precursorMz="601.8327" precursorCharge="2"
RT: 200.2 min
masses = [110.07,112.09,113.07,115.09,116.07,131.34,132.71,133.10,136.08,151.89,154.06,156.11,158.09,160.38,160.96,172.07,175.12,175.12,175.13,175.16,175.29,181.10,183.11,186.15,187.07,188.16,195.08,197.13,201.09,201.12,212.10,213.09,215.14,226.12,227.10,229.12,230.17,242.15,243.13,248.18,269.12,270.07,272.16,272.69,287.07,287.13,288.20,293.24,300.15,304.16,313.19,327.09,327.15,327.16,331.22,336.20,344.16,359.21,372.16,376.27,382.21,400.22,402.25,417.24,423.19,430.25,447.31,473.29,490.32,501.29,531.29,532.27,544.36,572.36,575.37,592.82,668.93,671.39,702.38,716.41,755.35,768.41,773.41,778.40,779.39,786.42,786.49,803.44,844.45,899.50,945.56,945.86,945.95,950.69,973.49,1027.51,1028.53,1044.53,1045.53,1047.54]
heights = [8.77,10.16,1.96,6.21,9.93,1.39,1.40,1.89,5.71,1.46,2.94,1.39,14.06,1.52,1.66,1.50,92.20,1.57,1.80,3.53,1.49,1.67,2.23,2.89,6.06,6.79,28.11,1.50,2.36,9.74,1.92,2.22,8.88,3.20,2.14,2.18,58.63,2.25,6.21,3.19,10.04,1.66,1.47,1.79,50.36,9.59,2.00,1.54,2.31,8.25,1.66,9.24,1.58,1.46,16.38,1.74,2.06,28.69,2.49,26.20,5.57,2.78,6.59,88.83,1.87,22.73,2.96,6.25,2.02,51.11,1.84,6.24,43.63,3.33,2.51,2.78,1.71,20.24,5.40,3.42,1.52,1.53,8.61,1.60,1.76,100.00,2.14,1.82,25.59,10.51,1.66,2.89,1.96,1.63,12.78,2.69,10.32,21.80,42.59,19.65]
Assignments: 112.09 (imm(R-NH3)); 158.09 (y1-NH3); 175.12 (y1); 187.07 (internal-AD); 201.12 (internal-DL-CO); 215.14 (internal-LE-CO); 229.12 (internal-DL); 230.17 (tag ion); 242.15 (internal-AAV); 243.13 (internal-LE); 287.13 (y2-NH3); 300.15 (internal-ADL); 304.16 (y2); 313.19 (internal-AAVA); 331.22 (a1); 359.21 (b1); 400.22 (y3-NH3); 402.25 (a2); 417.24 (y3); 430.25 (b2); 473.29 (a3); 501.29 (b3); 532.27 (y4); 592.82 (precursor-H2O^2); 671.39 (b5); 702.38 (y6); 768.41 (b6-H2O); 773.41 (y7); 786.42 (b6); 844.45 (y8); 899.50 (b7)
Proposed peptide: (tmt)-EAAVADLER
Confidence: 99%
Alternative assignments: n/a
Mass error: +0.2 ppm
Matched intensity: 60%
Cleavages seen: 7 of 8
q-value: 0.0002
Residues the ladder does not order: V4-A5

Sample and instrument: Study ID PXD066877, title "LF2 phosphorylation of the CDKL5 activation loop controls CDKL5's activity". This one is from Chlamydomonas reinhardtii. Flagella proteins separated by SDS-PAGE, in-gel trypsin digestion, TMT 6-plex labelling, high-pH reversed-phase fractionation (8 fractions) or Fe-NTA phosphopeptide enrichment; nanoLC C18 on Q Exactive Plus or Orbitrap Fusion. Proteolysis: trypsin. Tandem mass spectra were obtained by HCD.